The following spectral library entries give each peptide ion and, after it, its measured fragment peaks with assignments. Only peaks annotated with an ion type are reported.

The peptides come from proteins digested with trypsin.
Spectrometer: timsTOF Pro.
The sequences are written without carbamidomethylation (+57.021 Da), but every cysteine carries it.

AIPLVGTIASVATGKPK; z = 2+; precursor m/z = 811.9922
(429.2840, 21) <y4>,(468.2830, 54) <internal PLVGT>,(494.3290, 52) <b5>,(513.3050, 37) <y5-NH3>,(530.3300, 38) <y5>
(583.3660, 14) <y6-H2O>,(601.3740, 27) <y6>,(614.8730, 70) <y13 2+>,(634.3910, 45) <b7-H2O>,(700.4290, 25) <y7>
(711.4110, 53) <y15-NH3 2+>,(858.5010, 103) <y9>,(1112.6470, 37) <y12-NH3>,(1129.6500, 356) <y12>,(1228.7350, 161) <y13>
(1438.8370, 1000) <y15>
Chance of being right: 0.99

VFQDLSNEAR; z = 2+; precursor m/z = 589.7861
(345.1770, 80) <y6 2+>,(457.7220, 308) <y8-H2O 2+>,(531.7370, 122) <y9-NH3 2+>,(540.2570, 198) <y9 2+>,(576.2690, 573) <y5>
(672.3440, 66) <b6-H2O>,(689.3540, 489) <y6>,(804.3770, 820) <b7>,(914.4190, 121) <y8-H2O>,(915.4150, 326) <b8-H2O>
(932.4350, 1000) <y8>,(1079.4960, 229) <y9>
Chance of being right: 0.98

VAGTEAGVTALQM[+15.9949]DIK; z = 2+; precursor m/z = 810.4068
(329.1830, 86) <b4>,(458.2250, 71) <b5>,(511.2490, 46) <b6-H2O>,(529.2610, 100) <b6>,(568.2810, 80) <b7-H2O>
(581.8030, 41) <y11 2+>,(586.2750, 66) <b7>,(633.2990, 59) <y5-NH3>,(650.3260, 151) <y5>,(667.3390, 127) <b8-H2O>
(685.3470, 145) <b8>,(725.3580, 38) <y14 2+>,(763.3930, 156) <y6>,(768.3950, 35) <b9-H2O>,(786.3980, 95) <b9>
(801.9110, 44) <prec-NH3 2+>,(834.4280, 49) <y7>,(839.4220, 49) <b10-H2O>,(935.4790, 264) <y8>,(1016.5380, 36) <y9-H2O>
(1027.5720, 68) <y10-CH4SO>,(1034.5430, 85) <y9>,(1091.5730, 353) <y10>,(1098.5920, 78) <b12>,(1162.6100, 252) <y11>
(1291.6490, 57) <y12>,(1392.6970, 47) <y13>,(1619.8170, 1000) <prec>
Chance of being right: 0.99